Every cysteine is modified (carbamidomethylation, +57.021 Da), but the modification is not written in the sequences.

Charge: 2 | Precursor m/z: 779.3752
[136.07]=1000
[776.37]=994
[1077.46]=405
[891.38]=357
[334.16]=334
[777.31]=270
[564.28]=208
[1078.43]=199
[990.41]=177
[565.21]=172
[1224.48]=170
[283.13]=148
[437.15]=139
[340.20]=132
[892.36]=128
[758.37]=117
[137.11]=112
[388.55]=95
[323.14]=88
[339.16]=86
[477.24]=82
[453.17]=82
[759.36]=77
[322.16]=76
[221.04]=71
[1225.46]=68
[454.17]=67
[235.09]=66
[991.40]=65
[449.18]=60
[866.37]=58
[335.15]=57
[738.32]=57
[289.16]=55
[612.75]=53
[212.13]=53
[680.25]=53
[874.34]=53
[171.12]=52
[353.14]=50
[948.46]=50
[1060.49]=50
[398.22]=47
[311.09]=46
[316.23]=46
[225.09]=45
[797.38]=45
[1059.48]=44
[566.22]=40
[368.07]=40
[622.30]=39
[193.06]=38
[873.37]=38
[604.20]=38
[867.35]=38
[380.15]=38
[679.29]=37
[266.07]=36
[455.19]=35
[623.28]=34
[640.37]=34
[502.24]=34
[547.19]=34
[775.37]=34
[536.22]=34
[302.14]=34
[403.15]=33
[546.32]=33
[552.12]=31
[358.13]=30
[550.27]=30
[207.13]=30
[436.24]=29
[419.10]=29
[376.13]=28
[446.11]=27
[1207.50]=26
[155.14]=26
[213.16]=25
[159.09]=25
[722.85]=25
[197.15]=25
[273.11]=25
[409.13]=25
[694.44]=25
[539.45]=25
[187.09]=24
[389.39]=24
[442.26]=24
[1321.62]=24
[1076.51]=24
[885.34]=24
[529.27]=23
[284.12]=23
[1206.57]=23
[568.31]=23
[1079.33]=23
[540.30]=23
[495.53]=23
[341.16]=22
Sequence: LGYFSVDPDSHQGK(+8)
ID confidence: near certain, 99%
Modifications: a heavy SILAC label on K14 | Molecular formula: C63[13C]6H100N16[15N]2O23 | Error: +0.5 ppm | Intensity explained: 67% | Backbone bonds with an ion: 12 of 13 | Source protein: Glutamine--tRNA ligase (QARS1, P47897) | Taxon: Homo sapiens | Residues whose order the peaks leave open: L1-G2
Peak identities: 136.07 is immonium Y, 155.14 is y1, 171.12 is b2, 212.13 is y2, 316.23 is b3-H2O, 322.16 is y3-H2O, 323.14 is y3-NH3, 334.16 is b3, 340.20 is y3, 388.55 is y7^2, 437.15 is y8-H2O^2, 453.17 is a4, 477.24 is y4, 546.32 is y5-H2O, 550.27 is b5-H2O, 564.28 is y5, 568.31 is b5, 679.29 is y6, 758.37 is y7-H2O, 776.37 is y7, 777.31 is y7 iso1, 873.37 is y8-H2O, 874.34 is y8-NH3, 891.38 is y8, 892.36 is y8 iso1, 990.41 is y9, 991.40 is y9 iso1, 1059.48 is y10-H2O, 1060.49 is y10-NH3, 1077.46 is y10, 1078.43 is y10 iso1, 1206.57 is y11-H2O, 1207.50 is y11-NH3, 1224.48 is y11, 1225.46 is y11 iso1

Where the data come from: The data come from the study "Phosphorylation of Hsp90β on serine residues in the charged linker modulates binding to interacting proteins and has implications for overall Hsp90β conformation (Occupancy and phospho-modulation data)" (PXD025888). Sample: Homo sapiens. Instrument for these spectra: Orbitrap Fusion. Expect fragment mass errors of up to 0.5 m/z.